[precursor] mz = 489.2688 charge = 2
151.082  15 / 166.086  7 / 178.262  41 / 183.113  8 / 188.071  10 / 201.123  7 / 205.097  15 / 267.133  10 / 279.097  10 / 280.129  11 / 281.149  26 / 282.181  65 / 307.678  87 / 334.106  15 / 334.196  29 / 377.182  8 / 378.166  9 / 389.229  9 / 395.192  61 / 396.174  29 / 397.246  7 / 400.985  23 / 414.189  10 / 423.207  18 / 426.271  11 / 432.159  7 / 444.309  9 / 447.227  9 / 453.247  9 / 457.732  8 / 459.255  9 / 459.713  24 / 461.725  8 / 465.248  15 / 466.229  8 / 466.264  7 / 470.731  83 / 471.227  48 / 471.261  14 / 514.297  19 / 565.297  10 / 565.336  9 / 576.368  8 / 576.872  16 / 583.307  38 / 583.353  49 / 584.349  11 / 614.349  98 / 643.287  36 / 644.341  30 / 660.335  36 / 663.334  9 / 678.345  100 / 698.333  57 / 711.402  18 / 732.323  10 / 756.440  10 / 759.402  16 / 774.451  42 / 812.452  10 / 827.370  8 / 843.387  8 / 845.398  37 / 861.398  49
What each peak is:
678.35 y(6)+
282.18 b(3)-H2O+
395.19 y(3)+
660.34 y(6)-H2O+
711.40 b(7)+
759.40 y(7)-H2O+
267.13 y(2)+
812.45 b(8)+
378.17 y(3)-NH3+
565.34 b(6)-H2O+
183.11 b(2)-H2O+
377.18 y(3)-H2O+
201.12 b(2)+
166.09 y(1)+
466.26 b(5)-H2O+
397.25 b(4)+
Rank 1: VTVPSVQTF
Probability: 99%
Chemical formula: C45H72N10O14
Calculated monoisotopic mass: 976.5229 Da
Share of listed intensity explained: 25%
Bonds covered: 6 of 8
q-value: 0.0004
Organism: Homo sapiens
Residues whose order the peaks leave open: V1-T2, S5-V6
Likely co-fragmented peptide: ESVGPIDYV, charge 2, m/z 489.74; its peaks: y(2)+ 281.15, y(3)+ 396.17, b(6)+ 583.31, y(6)+ 663.33, b(7)+ 698.33, b(8)+ 861.40

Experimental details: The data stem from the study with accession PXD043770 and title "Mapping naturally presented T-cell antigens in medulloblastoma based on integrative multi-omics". Sample species: Homo sapiens. Experimental condition: material: brain tumor tissue; clinical group: medulloblastoma; extract: HLA class I immunoprecipitation (W6/32). Prep note: protease digestion skipped. Fragment spectra were generated by CID and measured on Orbitrap Fusion Lumos.